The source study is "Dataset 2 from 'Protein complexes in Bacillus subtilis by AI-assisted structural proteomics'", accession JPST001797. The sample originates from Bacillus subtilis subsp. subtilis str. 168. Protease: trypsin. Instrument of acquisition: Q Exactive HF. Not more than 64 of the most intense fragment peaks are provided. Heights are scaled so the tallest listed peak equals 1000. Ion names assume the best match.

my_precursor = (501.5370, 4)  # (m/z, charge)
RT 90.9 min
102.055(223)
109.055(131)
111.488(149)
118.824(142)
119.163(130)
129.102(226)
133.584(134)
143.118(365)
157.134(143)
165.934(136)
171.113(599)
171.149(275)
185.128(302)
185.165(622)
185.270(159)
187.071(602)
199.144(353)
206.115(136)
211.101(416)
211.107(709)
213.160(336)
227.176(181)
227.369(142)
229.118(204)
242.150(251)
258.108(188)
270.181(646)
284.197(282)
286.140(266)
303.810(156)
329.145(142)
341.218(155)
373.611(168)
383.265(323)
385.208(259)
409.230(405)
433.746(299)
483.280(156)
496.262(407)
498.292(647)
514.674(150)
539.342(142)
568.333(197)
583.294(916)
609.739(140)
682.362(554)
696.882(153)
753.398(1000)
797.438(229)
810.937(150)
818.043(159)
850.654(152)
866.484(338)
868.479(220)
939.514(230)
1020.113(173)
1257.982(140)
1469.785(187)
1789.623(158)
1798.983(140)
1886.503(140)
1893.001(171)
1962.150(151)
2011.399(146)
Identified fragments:
409.230 → y3
496.262 → y4
583.294 → y5
682.362 → y6
753.398 → y7
866.484 → y8
433.746 → y8++
483.280 → y9++
568.333 → y11++
696.882 → y14++
810.937 → y16++
171.113 → b2
270.181 → b3
383.265 → b4
498.292 → b5
797.438 → b8
868.479 → b9
939.514 → b10
143.118 → a2
157.134 → internal IA-CO
171.149 → internal VV-CO
185.128 → internal IA
185.165 → internal VL-CO
187.071 → internal GE
199.144 → internal VV
213.160 → internal VL
229.118 → internal LD
242.150 → internal AAV
258.108 → internal GEA
284.197 → internal VIA
286.140 → internal DIG
329.145 → internal GEAA
341.218 → internal AAVV
385.208 → internal GVLD
102.055 → imm E
Peptide: IGVLDIGEAAVVIAVSSPHR [0.99]
Formula: C89H151N25O27 | Calculated mass: 2002.1211 Da | Explained intensity: 70% | Protein match: Molybdopterin synthase catalytic subunit (moaE, O31705) | Protein positions: 82-101 | Species: Bacillus subtilis | Observed mass: 2002.119 Da